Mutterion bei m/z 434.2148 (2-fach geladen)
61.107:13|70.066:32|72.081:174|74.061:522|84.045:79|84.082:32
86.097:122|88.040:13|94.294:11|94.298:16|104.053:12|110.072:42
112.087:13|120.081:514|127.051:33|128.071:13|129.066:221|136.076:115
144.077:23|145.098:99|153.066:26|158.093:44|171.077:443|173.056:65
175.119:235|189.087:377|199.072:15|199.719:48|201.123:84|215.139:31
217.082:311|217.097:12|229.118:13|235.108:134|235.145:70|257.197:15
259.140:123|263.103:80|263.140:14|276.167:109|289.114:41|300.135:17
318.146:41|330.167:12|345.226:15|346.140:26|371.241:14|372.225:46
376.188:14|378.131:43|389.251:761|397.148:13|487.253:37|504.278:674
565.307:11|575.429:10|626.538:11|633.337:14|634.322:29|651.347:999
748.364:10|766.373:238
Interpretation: TDFDLTR
Match confidence: confident
Modifications: none | Calculated mass: 866.4134 Da | Mass error: +1.9 ppm | Matched intensity: 76% | Backbone bonds with an ion: 6 of 6 | Residues the ladder does not order: none
Fragment matches:
y1	175.119
y2	276.167
y3	389.251
y4	504.278
y5	651.347
y6	766.373
b2	217.082
y1-17	158.093
y2-17	259.140
y3-18	371.241
y3-17	372.225
y4-17	487.253
y5-18	633.337
y5-17	634.322
y6-18	748.364
b2-18	199.072
b3-18	346.140
a1	74.061
a2	189.087
internal DL-28	201.123
internal LT	215.139
internal DL	229.118
internal DF-28	235.108
internal DF	263.103
internal DLT	330.167
internal FDL	376.188
internal DFD	378.131
immonium L/I	86.097
immonium D	88.040
immonium R-17	112.087
immonium F	120.081

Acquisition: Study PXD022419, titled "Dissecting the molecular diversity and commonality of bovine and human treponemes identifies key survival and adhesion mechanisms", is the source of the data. Sample details: organism: Treponema phagedenis; material: cell pellet. Protein cleavage by trypsin. Data acquired on Q Exactive.